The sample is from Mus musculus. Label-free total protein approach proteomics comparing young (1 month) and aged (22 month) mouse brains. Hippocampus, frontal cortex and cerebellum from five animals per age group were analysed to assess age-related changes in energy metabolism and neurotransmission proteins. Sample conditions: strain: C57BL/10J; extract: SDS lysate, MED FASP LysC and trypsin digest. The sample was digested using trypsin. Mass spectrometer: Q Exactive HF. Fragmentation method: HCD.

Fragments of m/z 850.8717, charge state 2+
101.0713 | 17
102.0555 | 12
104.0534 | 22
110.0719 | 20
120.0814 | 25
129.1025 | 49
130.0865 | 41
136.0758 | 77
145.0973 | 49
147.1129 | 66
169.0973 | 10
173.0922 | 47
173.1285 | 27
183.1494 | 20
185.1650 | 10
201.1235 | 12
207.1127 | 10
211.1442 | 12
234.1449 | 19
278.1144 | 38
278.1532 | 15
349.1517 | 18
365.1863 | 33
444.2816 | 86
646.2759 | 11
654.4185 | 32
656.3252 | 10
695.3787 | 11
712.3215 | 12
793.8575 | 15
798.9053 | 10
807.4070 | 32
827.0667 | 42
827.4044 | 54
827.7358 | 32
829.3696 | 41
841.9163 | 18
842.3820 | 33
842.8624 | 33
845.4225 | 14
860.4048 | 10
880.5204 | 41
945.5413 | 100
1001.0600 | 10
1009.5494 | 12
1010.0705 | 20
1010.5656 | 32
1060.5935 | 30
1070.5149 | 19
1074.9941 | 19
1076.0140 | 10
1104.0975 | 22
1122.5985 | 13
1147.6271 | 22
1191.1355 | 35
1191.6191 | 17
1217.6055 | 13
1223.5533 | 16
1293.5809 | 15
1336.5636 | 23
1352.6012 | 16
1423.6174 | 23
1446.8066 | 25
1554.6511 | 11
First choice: (+43.01)-AYAEFYRNYDSMK
Confidence: 80%
Measured neutral mass: 1699.729 Da
Assigned peaks: 136.0758 is imm(Y) | 147.1129 is y(1) | 129.1025 is y(1)-H2O | 130.0865 is y(1)-NH3 | 278.1144 is b(2) | 365.1863 is y(3) | 120.0814 is imm(F) | 1336.5636 is b(10) | 104.0534 is imm(M) | 349.1517 is b(3) | 1223.5533 is y(9) | 1352.6012 is y(10) | 278.1532 is y(2) | 793.8575 is y(12)²⁺ | 712.3215 is y(11)²⁺ | 102.0555 is imm(E) | 1554.6511 is b(12)